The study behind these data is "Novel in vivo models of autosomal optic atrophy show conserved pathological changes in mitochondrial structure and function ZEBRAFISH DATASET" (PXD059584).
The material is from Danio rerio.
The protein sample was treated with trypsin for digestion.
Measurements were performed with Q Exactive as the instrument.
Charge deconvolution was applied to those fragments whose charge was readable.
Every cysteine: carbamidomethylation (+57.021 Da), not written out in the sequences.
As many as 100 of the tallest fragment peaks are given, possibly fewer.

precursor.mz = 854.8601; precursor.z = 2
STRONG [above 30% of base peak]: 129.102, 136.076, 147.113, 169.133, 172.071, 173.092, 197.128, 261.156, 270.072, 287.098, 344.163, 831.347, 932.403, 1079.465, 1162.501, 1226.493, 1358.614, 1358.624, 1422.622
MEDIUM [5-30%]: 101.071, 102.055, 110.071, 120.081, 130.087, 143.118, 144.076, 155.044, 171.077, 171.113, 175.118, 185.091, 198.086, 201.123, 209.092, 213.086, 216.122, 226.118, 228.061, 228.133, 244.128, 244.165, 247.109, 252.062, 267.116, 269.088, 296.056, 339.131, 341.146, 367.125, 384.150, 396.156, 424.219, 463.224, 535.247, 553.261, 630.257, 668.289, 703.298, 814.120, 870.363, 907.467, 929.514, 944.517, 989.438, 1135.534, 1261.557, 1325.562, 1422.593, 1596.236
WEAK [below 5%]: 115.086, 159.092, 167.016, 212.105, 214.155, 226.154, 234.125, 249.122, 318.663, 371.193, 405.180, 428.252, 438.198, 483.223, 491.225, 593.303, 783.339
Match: NGDPVM(+15.99)FTYDEYNK
Conf.: firm, 99%
Mods: oxidation on M6; Calculated mass: 1707.7087 Da; Intensity explained: 71%; Bond coverage: 12 of 13; Source protein: Collagen type X alpha 1 (col10a1a, A2RQR3); Location: 592-605; Measured neutral mass: 1707.706 Da
Fragment ions:
E immonium	102.055
F immonium	120.081
y(1)-H2O	129.102
y(1)-NH3	130.087
Y immonium	136.076
a(2)	144.076
y(1)	147.113
b(2)-NH3	155.044
int PV-CO	169.133
b(2)	172.071
int DP-CO	185.091
int PV	197.128
int DP	213.086
y(2)-NH3	244.128
int VM(+15.99)	247.109
int FT	249.122
y(2)	261.156
b(3)-H2O	269.088
b(3)-NH3	270.072
b(3)	287.098
int PVM(+15.99)	344.163
b(4)-NH3	367.125
b(4)	384.150
int M(+15.99)FT	396.156
y(3)	424.219
b(5)	483.223
y(4)-H2O	535.247
y(4)	553.261
b(6)	630.257
y(5)	668.289
y(11)-NH3++	703.298
y(6)	831.347
y(7)	932.403
y(8)	1079.465
y(9)-CH4SO	1162.501
y(9)	1226.493
y(10)	1325.562
y(11)-CH4SO	1358.624
y(11)	1422.622